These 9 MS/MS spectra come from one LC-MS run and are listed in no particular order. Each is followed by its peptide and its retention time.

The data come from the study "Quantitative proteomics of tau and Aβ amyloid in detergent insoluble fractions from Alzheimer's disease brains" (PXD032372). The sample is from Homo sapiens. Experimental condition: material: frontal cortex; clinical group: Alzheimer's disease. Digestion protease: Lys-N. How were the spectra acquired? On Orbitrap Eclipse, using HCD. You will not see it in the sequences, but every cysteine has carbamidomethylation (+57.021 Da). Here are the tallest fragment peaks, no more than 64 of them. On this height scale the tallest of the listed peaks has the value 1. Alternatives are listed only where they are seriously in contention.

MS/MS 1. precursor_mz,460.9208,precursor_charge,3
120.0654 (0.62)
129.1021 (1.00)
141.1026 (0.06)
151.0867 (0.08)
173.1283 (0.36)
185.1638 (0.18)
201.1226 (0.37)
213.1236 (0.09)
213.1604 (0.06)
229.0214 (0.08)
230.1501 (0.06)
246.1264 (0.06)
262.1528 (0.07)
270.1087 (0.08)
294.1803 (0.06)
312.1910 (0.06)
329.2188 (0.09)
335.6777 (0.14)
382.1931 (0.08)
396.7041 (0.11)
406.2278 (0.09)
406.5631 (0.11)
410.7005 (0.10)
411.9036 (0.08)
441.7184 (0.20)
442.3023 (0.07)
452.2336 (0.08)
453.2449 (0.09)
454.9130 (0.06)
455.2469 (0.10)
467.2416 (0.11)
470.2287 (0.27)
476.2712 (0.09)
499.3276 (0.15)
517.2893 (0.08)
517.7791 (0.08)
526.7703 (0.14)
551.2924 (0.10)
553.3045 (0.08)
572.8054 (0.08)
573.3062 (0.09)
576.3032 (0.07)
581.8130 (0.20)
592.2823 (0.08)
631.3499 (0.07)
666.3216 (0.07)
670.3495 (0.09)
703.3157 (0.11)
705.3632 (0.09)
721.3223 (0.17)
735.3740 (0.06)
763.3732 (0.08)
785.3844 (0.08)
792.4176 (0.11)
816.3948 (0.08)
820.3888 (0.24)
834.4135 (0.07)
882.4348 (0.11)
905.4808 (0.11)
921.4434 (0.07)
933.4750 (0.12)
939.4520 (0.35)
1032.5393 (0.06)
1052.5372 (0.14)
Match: KTVIGPDGHKEVT
Est. probability: 99%
Runners-up: nothing close
Fragment annotation: 120.07 y1, 201.12 y2-H2O, 939.45 y9, 470.23 y9++, 441.72 y8++, 581.81 b11++, 185.16 internal-VI-CO, 499.33 b5, 526.77 y10++, 1052.54 y10, 335.68 y6++, 905.48 b9, 882.43 y8, 455.25 precursor-NH3+++, 329.22 b3, 573.31 b11-NH3++, 476.27 y4, 453.24 b9++, 213.12 b2-NH3, 670.35 y6, 785.38 y7, 270.11 internal-GPD, 517.29 b10++, 572.81 b11-H2O++, 442.30 b4, 576.30 y11++, 631.35 b12++, 921.44 y9-H2O, 312.19 b3-NH3, 213.16 internal-VI, 454.91 precursor-H2O+++, 230.15 b2
RT (min): 21.7

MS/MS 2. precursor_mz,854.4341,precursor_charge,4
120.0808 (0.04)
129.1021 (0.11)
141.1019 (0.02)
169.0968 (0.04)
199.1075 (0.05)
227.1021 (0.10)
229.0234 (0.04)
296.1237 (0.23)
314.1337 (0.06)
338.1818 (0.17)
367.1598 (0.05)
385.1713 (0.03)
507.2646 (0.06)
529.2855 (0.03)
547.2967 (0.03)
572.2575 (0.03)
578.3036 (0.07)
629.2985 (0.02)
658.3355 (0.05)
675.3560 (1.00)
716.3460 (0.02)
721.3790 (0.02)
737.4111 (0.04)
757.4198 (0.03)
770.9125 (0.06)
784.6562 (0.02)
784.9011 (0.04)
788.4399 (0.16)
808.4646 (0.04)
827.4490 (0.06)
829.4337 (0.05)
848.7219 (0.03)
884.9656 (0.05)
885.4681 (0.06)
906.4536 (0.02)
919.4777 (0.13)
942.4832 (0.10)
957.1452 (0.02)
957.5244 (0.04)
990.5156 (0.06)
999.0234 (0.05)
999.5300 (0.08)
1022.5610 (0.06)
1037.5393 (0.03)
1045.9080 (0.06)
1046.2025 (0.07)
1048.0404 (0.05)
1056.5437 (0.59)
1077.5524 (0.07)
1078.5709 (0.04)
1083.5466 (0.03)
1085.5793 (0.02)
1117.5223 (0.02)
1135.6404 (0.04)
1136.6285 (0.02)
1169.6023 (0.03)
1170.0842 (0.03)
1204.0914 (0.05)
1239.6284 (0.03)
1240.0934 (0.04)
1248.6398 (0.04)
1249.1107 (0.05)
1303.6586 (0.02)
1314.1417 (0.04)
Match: KLSEEELKQLENVLDDLDPESAMLPAGFRQ
Est. probability: 99%
Runners-up: nothing close
Fragment annotation: 675.36 y6, 1056.54 b18++, 296.12 internal-PES-H2O, 338.18 y6++, 788.44 y7, 919.48 y8, 942.48 b16++, 227.10 internal-PE, 999.53 b17++ M+1, 578.30 y5, 1077.55 y10, 990.52 y9, 507.26 y4, 885.47 b15++ M+1, 770.91 b13++, 314.13 internal-PES, 827.45 b14++, 829.43 b7, 999.02 b17++, 658.34 y6-NH3, 199.11 internal-PE-CO, 884.97 b15++, 1204.09 b21-H2O++, 120.08 immonium F, 957.52 b8, 169.10 internal-PA, 1314.14 b23++, 1240.09 b22-NH3++, 1239.63 b22-H2O++, 385.17 internal-PESA, 529.29 internal-PAGFR, 716.35 b6, 1303.66 y12, 721.38 b12++, 141.10 internal-PA-CO, 1085.58 b9, 629.30 internal-PESAML
RT (min): 106.1

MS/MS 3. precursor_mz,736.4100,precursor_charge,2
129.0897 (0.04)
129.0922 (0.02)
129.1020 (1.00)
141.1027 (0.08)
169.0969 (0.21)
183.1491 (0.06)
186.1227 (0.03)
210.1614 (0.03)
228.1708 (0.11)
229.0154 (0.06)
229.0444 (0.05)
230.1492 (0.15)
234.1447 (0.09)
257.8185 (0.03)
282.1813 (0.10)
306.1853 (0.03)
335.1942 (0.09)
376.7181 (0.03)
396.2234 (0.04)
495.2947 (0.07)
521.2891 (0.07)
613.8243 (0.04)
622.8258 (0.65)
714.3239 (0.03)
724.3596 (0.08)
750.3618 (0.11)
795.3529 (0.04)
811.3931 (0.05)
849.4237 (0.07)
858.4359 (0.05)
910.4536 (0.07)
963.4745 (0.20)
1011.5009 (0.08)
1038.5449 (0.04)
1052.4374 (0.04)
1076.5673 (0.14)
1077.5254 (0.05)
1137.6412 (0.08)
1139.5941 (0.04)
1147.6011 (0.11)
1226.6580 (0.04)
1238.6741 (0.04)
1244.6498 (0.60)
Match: KVPAINVNDSVTKS
Est. probability: 99%
Runners-up: nothing close
Fragment annotation: 622.83 y12++, 1244.65 y12, 169.10 internal-PA, 963.47 y9, 230.15 internal-TK, 1076.57 y10, 228.17 b2, 1147.60 y11, 750.36 y7, 282.18 internal-PAI, 335.19 y3, 234.14 y2, 1137.64 b11, 141.10 internal-PA-CO, 849.42 y8, 521.29 y5, 495.29 internal-PAINV, 613.82 y12-H2O++, 1238.67 b12, 396.22 internal-PAIN, 1038.54 b10, 1226.66 y12-H2O, 210.16 b2-H2O
RT (min): 41.4

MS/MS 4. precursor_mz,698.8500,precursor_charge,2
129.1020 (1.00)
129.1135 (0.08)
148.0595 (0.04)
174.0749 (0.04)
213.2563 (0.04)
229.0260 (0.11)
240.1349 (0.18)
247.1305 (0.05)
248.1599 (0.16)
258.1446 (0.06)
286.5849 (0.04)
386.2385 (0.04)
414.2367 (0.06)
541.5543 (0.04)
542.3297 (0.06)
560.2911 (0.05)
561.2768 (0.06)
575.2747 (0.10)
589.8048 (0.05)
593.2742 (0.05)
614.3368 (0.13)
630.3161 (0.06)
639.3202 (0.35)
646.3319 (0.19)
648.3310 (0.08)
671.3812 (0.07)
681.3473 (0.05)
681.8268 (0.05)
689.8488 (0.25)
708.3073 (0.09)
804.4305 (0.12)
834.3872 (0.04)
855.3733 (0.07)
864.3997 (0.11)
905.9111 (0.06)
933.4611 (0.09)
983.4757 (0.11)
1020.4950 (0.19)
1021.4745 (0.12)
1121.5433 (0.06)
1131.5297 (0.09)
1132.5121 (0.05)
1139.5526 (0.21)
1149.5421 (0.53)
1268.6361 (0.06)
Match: KEGVKFDESEKT
Est. probability: 99%
Runners-up: nothing close
Fragment annotation: 1149.54 b10, 639.32 b11++, 689.85 precursor-H2O++, 1139.55 y10, 1020.50 b9, 240.13 b2-H2O, 248.16 y2, 804.43 b7, 983.48 y8, 575.27 b10++, 1131.53 b10-H2O, 708.31 y6, 933.46 b8, 855.37 y7, 671.38 b6-H2O, 542.33 b5, 414.24 b4, 258.14 b2, 630.32 b11-H2O++, 1121.54 y10-H2O, 561.28 y10-H2O++, 593.27 y5, 1132.51 b10-NH3, 386.24 a4
RT (min): 21.2

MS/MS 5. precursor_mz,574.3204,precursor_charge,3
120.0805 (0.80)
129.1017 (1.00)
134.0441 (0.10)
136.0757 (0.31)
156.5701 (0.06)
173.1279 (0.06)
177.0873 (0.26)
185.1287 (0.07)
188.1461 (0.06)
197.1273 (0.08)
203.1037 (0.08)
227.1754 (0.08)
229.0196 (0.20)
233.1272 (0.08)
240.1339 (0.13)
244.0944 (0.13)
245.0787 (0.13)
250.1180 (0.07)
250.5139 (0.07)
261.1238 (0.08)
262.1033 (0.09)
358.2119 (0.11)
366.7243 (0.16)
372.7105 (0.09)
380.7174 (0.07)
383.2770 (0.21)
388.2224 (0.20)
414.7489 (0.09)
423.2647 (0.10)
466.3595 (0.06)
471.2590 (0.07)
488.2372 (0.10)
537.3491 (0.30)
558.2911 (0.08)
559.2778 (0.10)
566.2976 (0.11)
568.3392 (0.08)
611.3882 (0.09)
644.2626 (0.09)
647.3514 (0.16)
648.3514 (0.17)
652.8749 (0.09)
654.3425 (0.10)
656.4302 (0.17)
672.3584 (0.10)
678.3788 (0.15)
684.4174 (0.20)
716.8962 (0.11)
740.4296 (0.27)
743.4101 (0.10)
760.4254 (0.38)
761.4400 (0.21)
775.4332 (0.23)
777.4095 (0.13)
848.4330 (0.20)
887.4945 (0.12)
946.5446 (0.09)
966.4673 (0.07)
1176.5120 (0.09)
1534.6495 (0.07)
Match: KKFDQLLAEEKTISA
Est. probability: 99%
Runners-up: nothing close
Fragment annotation: 129.10 b2++, 120.08 immonium F, 760.43 b6, 177.09 y2, 848.43 y8, 648.35 y6, 647.35 b5, 777.41 y7, 743.41 b6-NH3, 380.72 b6++
RT (min): 55.3

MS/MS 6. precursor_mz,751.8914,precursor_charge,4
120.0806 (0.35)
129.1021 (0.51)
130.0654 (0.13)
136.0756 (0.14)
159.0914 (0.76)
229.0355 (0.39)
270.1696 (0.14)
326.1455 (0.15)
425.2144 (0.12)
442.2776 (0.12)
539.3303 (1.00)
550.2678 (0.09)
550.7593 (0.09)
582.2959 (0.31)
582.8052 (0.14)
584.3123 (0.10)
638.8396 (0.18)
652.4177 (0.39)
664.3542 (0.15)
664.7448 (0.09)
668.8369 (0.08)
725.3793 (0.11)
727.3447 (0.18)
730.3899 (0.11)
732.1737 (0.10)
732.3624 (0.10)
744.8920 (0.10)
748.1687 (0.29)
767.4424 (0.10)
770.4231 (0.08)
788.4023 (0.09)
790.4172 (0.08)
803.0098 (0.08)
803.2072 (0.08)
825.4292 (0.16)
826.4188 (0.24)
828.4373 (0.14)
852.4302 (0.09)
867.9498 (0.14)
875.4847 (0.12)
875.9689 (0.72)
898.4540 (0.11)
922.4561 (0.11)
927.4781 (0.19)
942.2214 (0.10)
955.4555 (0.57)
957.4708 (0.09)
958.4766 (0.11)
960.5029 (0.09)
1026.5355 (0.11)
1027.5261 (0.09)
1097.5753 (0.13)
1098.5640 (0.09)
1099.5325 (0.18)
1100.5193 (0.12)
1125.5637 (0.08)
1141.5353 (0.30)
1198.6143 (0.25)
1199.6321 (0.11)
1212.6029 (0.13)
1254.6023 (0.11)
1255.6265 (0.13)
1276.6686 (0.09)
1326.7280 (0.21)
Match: KNSSYFVEWIPNNVKTAVCDIPPRGL
Est. probability: 99%
Runners-up: nothing close
Fragment annotation: 539.33 y5, 159.09 immonium W, 875.97 y16++, 955.46 b8, 652.42 y6, 120.08 immonium F, 1141.54 b9, 1198.61 y11, 826.42 b7, 1326.73 y12, 927.48 y8, 727.34 b6, 326.15 internal-PNN, 270.17 y5++, 136.08 immonium Y, 1097.58 y10, 442.28 y4, 425.21 internal-PNNV, 958.48 b25+++, 1254.60 b10, 1026.54 y9, 767.44 y7, 584.31 y16+++, 770.42 y14++
RT (min): 96.3

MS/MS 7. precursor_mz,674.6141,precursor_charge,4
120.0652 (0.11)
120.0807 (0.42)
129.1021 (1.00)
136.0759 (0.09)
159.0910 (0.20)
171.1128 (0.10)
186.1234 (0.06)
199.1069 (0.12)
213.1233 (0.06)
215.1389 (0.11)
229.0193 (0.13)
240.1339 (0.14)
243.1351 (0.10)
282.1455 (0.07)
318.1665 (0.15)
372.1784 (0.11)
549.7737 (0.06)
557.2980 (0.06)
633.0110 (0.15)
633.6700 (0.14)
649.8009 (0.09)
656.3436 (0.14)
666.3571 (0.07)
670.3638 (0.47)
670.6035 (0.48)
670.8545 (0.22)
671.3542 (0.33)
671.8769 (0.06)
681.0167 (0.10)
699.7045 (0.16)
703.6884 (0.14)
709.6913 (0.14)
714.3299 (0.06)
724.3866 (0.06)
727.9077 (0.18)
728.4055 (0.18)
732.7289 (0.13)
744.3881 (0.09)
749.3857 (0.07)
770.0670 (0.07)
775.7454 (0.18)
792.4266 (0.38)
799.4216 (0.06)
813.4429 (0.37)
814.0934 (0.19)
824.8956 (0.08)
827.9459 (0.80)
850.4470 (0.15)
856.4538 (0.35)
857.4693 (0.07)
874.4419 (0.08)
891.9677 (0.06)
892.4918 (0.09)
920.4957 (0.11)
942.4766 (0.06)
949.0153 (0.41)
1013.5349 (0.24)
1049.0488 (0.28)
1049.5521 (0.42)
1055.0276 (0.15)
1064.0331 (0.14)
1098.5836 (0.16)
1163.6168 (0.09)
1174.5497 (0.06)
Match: KELEVAEGGKAELERLQAEAQQLR
Est. probability: 99%
Runners-up: nothing close
Fragment annotation: 827.95 y14++, 670.36 b6, 1049.55 y19++ M+1, 949.02 y17++, 792.43 y13++, 813.44 y22+++, 856.45 b8, 671.35 y11++, 1049.05 y19++, 1013.53 y18++, 728.41 y12++ M+1, 775.75 y21+++, 727.91 y12++, 699.70 y19+++, 1098.58 y20++, 633.01 y17+++, 240.13 b2-H2O, 732.73 y20+++, 372.18 internal-ELE, 215.14 internal-EL-CO, 920.50 y16++, 243.14 internal-EL, 171.11 internal-VA, 744.39 y6, 799.42 b7, 186.12 internal-GK
RT (min): 74.5

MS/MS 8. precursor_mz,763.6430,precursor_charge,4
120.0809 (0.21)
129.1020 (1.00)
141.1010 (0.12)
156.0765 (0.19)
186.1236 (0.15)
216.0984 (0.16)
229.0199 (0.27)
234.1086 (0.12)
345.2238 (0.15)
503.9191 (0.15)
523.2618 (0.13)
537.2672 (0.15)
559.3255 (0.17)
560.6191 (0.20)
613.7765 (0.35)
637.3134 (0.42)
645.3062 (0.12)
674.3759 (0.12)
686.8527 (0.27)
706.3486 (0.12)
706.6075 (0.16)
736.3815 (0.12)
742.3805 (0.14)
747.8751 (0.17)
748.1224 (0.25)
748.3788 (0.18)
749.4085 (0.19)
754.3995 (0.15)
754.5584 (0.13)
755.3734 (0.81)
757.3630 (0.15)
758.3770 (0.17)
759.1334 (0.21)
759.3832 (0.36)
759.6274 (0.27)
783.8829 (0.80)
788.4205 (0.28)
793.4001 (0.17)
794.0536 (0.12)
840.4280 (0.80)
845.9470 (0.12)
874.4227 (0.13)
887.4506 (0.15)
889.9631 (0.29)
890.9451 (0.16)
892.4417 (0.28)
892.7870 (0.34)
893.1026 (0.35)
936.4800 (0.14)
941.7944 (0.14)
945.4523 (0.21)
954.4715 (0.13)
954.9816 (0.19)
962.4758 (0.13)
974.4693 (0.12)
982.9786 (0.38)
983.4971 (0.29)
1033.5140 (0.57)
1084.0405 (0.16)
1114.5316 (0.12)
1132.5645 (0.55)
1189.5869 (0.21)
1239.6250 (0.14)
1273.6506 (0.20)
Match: KTFPTVNPTTGEVIGHVAEGDRADVDRAV
Est. probability: 99%
Runners-up: nothing close
Fragment annotation: 755.37 y14++, 783.88 y15++, 840.43 b16++, 1033.51 y20++, 1132.56 y22++, 637.31 b12++, 982.98 y19++, 759.38 precursor-NH3++++, 889.96 b17++, 788.42 b7, 892.44 y26+++, 759.63 precursor-NH3++++ M+1, 686.85 b13++, 120.08 immonium F, 945.45 y18-H2O++, 759.13 precursor-H2O++++, 1189.59 b23++, 1273.65 b12, 560.62 b16+++, 954.98 y18++ M+1, 793.40 b23+++, 559.33 y5, 1084.04 y21++, 345.22 y3, 537.27 y10++, 503.92 y14+++, 954.47 y18++, 974.47 y19-NH3++, 706.35 y27++++, 674.38 b6
RT (min): 66.1

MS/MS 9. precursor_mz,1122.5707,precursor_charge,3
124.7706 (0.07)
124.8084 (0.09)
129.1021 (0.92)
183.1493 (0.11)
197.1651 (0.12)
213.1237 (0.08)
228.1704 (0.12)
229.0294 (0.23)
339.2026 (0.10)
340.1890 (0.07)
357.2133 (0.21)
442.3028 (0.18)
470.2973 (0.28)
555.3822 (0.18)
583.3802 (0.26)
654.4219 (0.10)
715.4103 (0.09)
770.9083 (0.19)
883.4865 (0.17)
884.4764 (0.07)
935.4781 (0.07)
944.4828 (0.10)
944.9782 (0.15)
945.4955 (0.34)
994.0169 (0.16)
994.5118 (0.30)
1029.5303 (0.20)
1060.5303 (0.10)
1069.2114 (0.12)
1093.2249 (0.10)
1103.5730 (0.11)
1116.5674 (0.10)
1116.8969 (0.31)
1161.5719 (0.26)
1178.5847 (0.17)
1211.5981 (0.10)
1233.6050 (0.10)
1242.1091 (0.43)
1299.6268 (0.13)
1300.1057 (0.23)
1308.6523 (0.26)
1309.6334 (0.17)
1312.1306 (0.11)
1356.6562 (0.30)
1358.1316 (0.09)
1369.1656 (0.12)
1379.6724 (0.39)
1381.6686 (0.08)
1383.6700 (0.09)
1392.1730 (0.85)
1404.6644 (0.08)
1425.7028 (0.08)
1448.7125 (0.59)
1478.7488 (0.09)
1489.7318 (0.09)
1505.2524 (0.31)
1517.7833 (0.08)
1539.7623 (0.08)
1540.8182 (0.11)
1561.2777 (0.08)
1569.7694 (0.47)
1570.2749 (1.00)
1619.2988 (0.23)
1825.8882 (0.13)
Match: KVEIIANDQGNRTTPSYVAFTDTERLIGDAA
Est. probability: 99%
Runners-up: nothing close
Fragment annotation: 1570.27 y29++ M+1, 1392.17 y26++, 1448.71 y27++, 1569.77 y29++, 1242.11 y23++, 1379.67 y13, 945.50 y9, 1505.25 y28++, 1116.90 precursor-NH3+++, 1356.66 y25++, 994.51 b9-NH3, 470.30 b4, 583.38 b5, 1308.65 y12, 1161.57 y11, 1619.30 y30++, 357.21 b3, 1029.53 b19++, 770.91 b14++, 442.30 a4, 883.49 b8, 994.02 b18++, 944.98 b17++ M+1, 1299.63 y24++, 1825.89 y17, 228.17 b2, 1540.82 b14, 1233.61 y23-NH3++, 1060.53 y10, 1116.57 precursor-H2O+++, 339.20 b3-H2O, 944.48 b17++, 654.42 b6, 715.41 y7, 1478.75 y14, 1383.67 y26-NH3++, 1561.28 y29-NH3++, 340.19 b3-NH3, 935.48 b17-H2O++
RT (min): 87.4